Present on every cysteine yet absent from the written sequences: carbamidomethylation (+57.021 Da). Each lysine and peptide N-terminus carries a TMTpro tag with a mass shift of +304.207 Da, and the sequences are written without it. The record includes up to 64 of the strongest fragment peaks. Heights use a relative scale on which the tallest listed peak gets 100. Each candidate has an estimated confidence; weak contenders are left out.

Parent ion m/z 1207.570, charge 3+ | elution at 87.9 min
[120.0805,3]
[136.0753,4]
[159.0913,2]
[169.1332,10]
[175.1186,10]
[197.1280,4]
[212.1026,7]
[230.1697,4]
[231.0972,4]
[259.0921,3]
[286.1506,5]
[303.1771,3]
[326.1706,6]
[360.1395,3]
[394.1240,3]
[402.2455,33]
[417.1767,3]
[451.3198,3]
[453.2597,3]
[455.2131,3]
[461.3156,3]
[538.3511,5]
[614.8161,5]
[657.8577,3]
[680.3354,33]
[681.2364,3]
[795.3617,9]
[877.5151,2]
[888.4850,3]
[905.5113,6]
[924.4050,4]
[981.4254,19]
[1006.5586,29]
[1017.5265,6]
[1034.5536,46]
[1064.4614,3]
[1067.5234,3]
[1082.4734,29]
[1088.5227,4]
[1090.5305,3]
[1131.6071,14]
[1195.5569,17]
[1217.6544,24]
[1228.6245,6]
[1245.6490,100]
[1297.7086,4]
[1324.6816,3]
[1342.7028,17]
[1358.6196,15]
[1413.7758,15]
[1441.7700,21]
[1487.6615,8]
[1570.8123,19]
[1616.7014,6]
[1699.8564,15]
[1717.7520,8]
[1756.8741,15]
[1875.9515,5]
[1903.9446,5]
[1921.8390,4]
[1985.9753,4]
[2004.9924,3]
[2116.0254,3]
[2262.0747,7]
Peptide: RVSGSNEPNPVEEGFTEEYLTGEDYDVQR (prob. 99%)
Modifications: only the fixed ones
Theoretical neutral mass: 3619.6875 Da
Intensity explained: 93%
Cleavages seen: 23 of 28
Order not shown by the fragments: V2-N6, Y25-D26
Ions assigned:
[120.0805,3] F immonium
[136.0753,4] Y immonium
[159.0913,2] none
[169.1332,10] internal PV-CO
[175.1186,10] y1
[197.1280,4] internal PV
[212.1026,7] internal PN
[230.1697,4] none
[231.0972,4] internal TE
[259.0921,3] internal EE
[286.1506,5] y2-NH3
[303.1771,3] y2
[326.1706,6] internal PVE
[360.1395,3] internal TEE
[394.1240,3] internal DYD
[402.2455,33] y3
[417.1767,3] none
[451.3198,3] none
[453.2597,3] b6++
[455.2131,3] internal PVEE
[461.3156,3] b1
[538.3511,5] none
[614.8161,5] b9-NH3++
[657.8577,3] none
[680.3354,33] y5
[681.2364,3] none
[795.3617,9] y6
[877.5151,2] a6
[888.4850,3] b6-NH3
[905.5113,6] b6
[924.4050,4] y7
[981.4254,19] y8
[1006.5586,29] a7
[1017.5265,6] b7-NH3
[1034.5536,46] b7
[1064.4614,3] y9-H2O
[1067.5234,3] b17++
[1082.4734,29] y9
[1088.5227,4] none
[1090.5305,3] none
[1131.6071,14] b8
[1195.5569,17] y10
[1217.6544,24] a9
[1228.6245,6] b9-NH3
[1245.6490,100] b9
[1297.7086,4] none
[1324.6816,3] b10-H2O
[1342.7028,17] b10
[1358.6196,15] y11
[1413.7758,15] a11
[1441.7700,21] b11
[1487.6615,8] y12
[1570.8123,19] b12
[1616.7014,6] y13
[1699.8564,15] b13
[1717.7520,8] y14
[1756.8741,15] b14
[1875.9515,5] a15
[1903.9446,5] b15
[1921.8390,4] y16
[1985.9753,4] none
[2004.9924,3] b16
[2116.0254,3] b17-H2O
[2262.0747,7] none

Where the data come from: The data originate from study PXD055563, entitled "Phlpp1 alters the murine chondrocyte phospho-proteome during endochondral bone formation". This sample is of Mus musculus origin. Recorded for this sample: material: chondrocytes; extract: total protein (unenriched); fraction: 06. The digest was prepared with trypsin. The instrument was Orbitrap Fusion Lumos.